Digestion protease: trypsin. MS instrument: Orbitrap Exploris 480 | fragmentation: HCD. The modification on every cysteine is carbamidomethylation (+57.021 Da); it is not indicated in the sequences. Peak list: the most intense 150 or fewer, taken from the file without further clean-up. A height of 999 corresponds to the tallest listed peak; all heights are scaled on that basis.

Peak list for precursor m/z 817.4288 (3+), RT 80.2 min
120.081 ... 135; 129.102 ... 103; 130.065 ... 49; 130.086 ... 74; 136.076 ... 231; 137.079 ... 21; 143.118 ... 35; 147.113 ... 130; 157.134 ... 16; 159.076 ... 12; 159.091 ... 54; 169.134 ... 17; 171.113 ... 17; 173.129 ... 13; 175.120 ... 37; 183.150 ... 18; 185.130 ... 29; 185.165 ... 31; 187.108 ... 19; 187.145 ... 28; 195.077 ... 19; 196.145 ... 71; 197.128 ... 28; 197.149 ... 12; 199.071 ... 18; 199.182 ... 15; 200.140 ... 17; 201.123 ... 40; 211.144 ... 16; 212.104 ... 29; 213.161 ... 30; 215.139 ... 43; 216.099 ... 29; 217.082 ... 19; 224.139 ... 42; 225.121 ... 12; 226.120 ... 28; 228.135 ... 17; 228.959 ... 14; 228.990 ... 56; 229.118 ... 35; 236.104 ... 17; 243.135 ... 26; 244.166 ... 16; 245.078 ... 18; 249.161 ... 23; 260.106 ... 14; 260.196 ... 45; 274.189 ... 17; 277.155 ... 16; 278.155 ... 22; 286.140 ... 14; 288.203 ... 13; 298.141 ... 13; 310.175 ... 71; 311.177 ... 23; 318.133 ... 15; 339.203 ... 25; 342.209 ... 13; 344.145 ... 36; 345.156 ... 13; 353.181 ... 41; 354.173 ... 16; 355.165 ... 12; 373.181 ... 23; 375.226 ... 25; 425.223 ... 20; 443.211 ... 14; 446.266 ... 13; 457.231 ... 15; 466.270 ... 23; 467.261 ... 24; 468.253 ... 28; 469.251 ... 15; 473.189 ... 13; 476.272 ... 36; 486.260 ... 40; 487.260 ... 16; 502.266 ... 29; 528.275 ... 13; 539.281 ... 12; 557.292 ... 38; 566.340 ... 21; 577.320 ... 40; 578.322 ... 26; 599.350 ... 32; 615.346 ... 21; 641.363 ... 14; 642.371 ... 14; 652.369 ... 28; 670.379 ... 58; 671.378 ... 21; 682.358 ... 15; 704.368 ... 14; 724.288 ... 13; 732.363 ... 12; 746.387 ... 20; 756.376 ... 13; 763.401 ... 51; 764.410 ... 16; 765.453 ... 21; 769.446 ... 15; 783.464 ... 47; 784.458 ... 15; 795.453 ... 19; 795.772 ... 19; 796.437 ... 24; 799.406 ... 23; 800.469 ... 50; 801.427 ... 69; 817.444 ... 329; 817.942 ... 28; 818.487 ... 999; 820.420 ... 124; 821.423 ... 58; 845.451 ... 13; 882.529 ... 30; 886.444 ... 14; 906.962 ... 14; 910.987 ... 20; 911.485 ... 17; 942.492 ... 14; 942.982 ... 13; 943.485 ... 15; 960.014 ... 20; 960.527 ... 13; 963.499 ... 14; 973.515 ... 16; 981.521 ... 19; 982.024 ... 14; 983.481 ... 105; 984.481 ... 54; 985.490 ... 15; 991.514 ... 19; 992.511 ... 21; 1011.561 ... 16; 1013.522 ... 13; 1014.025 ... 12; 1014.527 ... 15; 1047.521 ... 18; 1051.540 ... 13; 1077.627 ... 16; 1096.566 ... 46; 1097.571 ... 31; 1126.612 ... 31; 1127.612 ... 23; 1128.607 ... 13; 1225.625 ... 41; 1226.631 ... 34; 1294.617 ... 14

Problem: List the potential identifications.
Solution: IGDTVIALVEDVELYGWTTDIK
Probability correct: 0.99
Next best: n/a

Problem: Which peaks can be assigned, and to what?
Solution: 147.113 y1 | 260.196 y2 | 375.226 y3 | 476.272 y4 | 577.320 y5 | 763.401 y6 | 820.420 y7 | 983.481 y8 | 1096.566 y9 | 1225.625 y10 | 171.113 b2 | 286.140 b3 | 486.260 b5 | 599.350 b6 | 670.379 b7 | 783.464 b8 | 882.529 b9 | 1011.561 b10 | 1126.612 b11 | 129.102 y1-18 | 130.086 y1-17 | 468.253 b5-18 | 652.369 b7-18 | 765.453 b8-18 | 143.118 a2 | 157.134 int IA-28 | 173.129 int TV-28 | 185.130 int IA | 185.165 int VI-28 | 199.071 int DT-18 | 201.123 int TV | 213.161 int VI | 215.139 int EL-28 | 217.082 int DT | 229.118 int VE | 243.135 int EL | 245.078 int ED | 249.161 int LY-28 | 277.155 int LY | 318.133 int TTD | 344.145 int VED | 345.156 int GWT | 443.211 int VEDV | 457.231 int LVED | 473.189 int EDVE | 136.076 imm Y | 159.091 imm W | 137.079 imm Y isotope | 487.260 b5 isotope | 578.322 y5 isotope | 671.378 b7 isotope | 764.410 y6 isotope | 821.423 y7 isotope | 984.481 y8 isotope | 985.490 y8 2nd isotope | 1097.571 y9 isotope | 1127.612 b11 isotope | 1128.607 b11 2nd isotope | 1226.631 y10 isotope

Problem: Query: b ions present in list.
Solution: b2, b3, b5, b6, b7, b8, b9, b10 and b11.

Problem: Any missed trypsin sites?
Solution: No.

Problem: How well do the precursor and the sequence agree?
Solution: The calculated m/z equals 817.4282; accordingly, the error equals +0.7 ppm.

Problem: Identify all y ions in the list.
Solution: y1, y2, y3, y4, y5, y6, y7, y8, y9 and y10.